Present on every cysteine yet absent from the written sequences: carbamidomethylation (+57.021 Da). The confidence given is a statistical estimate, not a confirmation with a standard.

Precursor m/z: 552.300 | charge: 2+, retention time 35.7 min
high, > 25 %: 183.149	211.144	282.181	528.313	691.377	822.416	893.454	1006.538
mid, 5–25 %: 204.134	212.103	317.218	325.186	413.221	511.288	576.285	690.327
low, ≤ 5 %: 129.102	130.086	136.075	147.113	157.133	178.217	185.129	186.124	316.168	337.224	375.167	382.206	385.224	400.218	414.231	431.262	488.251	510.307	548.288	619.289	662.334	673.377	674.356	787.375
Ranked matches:
* PLAMYPNLGK (confident)
Formula: C51H82N12O13S; Calculated monoisotopic mass: 1102.5845 Da; Matched intensity: 96%; Bonds covered: 9 of 9; Order taken from the database: none
Peak labels:
  147.113 y1
  204.134 y2
  317.218 y3
  431.262 y4
  528.313 y5
  691.377 y6
  822.416 y7
  893.454 y8
  1006.538 y9
  211.144 b2
  282.181 b3
  413.221 b4
  576.285 b5
  787.375 b7
  129.102 y1-H2O
  130.086 y1-NH3
  186.124 y2-H2O
  414.231 y4-NH3
  511.288 y5-NH3
  674.356 y6-NH3
  183.149 a2
  385.224 a4
  548.288 a5
  157.133 internal LA-CO
  185.129 internal LA
  212.103 internal PN
  316.168 internal LAM
  325.186 internal PNL
  375.167 internal YPN
  382.206 internal PNLG
  488.251 internal YPNL
  136.075 imm Y

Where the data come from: Sample details: run type: standard; material: synthetic tryptic peptide pool. Instrument and fragmentation method: Orbitrap Fusion ETD, HCD. Material: synthetic peptides.